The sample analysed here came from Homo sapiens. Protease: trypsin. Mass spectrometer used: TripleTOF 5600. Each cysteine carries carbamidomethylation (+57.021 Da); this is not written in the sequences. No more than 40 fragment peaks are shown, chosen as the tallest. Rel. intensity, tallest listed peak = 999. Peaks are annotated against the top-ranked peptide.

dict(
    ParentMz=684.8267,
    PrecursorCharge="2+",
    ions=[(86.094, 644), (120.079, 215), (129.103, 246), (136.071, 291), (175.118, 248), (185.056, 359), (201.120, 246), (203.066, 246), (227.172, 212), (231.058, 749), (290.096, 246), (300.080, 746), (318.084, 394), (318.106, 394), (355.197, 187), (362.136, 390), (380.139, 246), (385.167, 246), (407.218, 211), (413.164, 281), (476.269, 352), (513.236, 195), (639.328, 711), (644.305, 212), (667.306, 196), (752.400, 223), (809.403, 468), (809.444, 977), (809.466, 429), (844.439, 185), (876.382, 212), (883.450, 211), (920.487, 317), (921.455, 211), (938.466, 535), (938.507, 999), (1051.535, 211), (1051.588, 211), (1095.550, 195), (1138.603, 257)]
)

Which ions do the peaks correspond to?
86.09 [imm. L/I], 129.10 [y1-H2O], 201.12 [SI internal], 203.07 [a2], 231.06 [b2], 290.10 [a3], 300.08 [b3-H2O], 413.16 [b4-H2O], 476.27 [y4], 639.33 [y5], 752.40 [y6], 809.44 [y7], 920.49 [y8-H2O], 921.46 [y8-NH3], 938.47 [y8], 1051.59 [y9], 1138.60 [y10]

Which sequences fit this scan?
DDSIEGIYDTLK (near certain)

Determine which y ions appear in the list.
y4, y5, y6, y7, y8, y9 and y10.